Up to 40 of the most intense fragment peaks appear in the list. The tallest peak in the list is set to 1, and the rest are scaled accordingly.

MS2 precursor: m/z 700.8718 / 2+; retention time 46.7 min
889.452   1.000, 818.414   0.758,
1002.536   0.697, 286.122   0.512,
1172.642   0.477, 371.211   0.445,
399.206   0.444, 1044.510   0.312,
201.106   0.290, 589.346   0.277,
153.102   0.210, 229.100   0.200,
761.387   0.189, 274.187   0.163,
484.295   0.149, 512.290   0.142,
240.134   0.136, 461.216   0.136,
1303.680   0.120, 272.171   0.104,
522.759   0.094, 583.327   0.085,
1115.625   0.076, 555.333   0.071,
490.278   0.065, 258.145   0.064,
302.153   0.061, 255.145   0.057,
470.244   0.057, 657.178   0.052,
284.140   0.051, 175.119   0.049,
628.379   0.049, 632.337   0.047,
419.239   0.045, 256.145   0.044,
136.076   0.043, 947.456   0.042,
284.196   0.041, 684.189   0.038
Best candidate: PMGLLAGGDVAFPR
Match confidence: secure
Competing matches: none
PTMs: none
Elemental formula: C63H101N17O17S
Calculated monoisotopic mass: 1399.7282 Da
Cleavages seen: 12 of 13
Taxon: Homo sapiens
Stretches of unproven order: G8-D9
Fragment annotation: 175.119: y1, 201.106: a2, 229.100: b2, 255.145: y2-NH3, 272.171: y2, 284.196: internal GLL, 286.122: b3, 302.153: internal MGL, 371.211: a4, 399.206: b4, 419.239: y3, 484.295: a5, 490.278: y4, 512.290: b5, 555.333: a6, 583.327: b6, 589.346: y5, 761.387: y7, 818.414: y8, 889.452: y9, 1002.536: y10, 1115.625: y11, 1172.642: y12, 1303.680: y13

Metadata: Material from Homo sapiens was analysed. MS2 fragmentation method: HCD.